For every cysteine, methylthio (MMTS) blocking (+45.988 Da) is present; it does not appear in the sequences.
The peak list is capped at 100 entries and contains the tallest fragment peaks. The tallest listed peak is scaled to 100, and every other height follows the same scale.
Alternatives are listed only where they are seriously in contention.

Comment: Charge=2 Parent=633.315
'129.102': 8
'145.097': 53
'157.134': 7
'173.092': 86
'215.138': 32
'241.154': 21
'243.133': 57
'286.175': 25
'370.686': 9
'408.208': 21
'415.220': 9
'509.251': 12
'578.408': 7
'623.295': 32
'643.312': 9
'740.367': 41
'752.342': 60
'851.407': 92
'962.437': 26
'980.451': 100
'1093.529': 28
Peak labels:
408.208	y4
509.251	y5 +T
623.295	y6 +N
752.342	y7 +E
851.407	y8 +V
980.451	y9 +E
1093.529	y10 +I
173.092	b2 +TA
286.175	b3 +I
415.220	b4 +E
129.102	y1-H2O
962.437	y9-H2O
145.097	a2
215.138	int IE-CO
243.133	int IE
Suggested sequence: TAIEVENTSSSK, confident
Modifications: none; Monoisotopic mass: 1264.6147 Da; Matched intensity: 87%; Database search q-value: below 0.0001; Protein: Glucose-6-phosphate 1-epimerase (YMR099C, Q03161); Position in protein: 139-150; Taxon: Saccharomyces cerevisiae; Residues whose order the peaks leave open: T1-A2, S9-K12

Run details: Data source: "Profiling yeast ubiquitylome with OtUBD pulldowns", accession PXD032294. Sample organism: Saccharomyces cerevisiae. The study tests an affinity resin built from a high-affinity ubiquitin-binding domain (OtUBD) for enriching ubiquitylated proteins from budding yeast lysates. One experiment compares OtUBD resin with a control resin under native and denaturing lysis. A second compares OtUBD-enriched ubiquitylomes of wild-type yeast with E3 ligase deletion strains (bre1Δ, pib1Δ) by label-free quantitation. Recorded for this sample: material: whole cell lysate, affinity pulldown eluate; medium: YPD; time: mid-exponential phase. Proteins were digested with trypsin. MS/MS acquired on Q Exactive.